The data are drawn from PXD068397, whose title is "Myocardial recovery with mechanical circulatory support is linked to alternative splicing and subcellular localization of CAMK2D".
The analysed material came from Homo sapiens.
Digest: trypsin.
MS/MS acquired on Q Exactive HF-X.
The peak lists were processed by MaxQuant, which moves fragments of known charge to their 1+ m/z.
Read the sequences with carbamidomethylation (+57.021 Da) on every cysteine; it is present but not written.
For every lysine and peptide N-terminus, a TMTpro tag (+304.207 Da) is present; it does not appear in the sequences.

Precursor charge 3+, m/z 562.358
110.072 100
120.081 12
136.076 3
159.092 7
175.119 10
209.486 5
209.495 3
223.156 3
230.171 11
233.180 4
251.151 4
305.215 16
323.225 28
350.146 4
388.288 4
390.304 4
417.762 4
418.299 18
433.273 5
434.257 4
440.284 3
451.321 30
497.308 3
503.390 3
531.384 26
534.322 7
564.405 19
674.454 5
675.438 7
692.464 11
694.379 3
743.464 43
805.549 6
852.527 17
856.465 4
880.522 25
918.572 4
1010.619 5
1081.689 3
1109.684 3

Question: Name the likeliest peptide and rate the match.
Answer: LLPDHLQLK
Confidence in the match: 0.99
Alternatives: none

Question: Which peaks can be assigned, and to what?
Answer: 451.321 is y1+; 564.405 is y2+; 692.464 is y3+; 805.549 is y4+; 418.299 is b1+; 531.384 is b2+; 743.464 is b4+; 880.522 is b5+; 497.308 is b6++; 674.454 is y3-H2O+; 675.438 is y3-NH3+; 390.304 is a1+; 503.390 is a2+; 852.527 is a5+; 223.156 is internal-HL-CO; 251.151 is internal-HL; 350.146 is internal-PDH; 110.072 is imm(H); 305.215 is tag ion

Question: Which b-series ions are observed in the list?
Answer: b1, b2, b4, b5 and b6.

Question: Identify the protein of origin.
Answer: Homocysteine-responsive endoplasmic reticulum-resident ubiquitin-like domain member 2 protein (HERPUD2, Q9BSE4), residues 62 to 70.

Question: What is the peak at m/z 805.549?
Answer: The m/z 805.549 peak is y4+, meaning the last 4 residues (LQLK), charge 1+.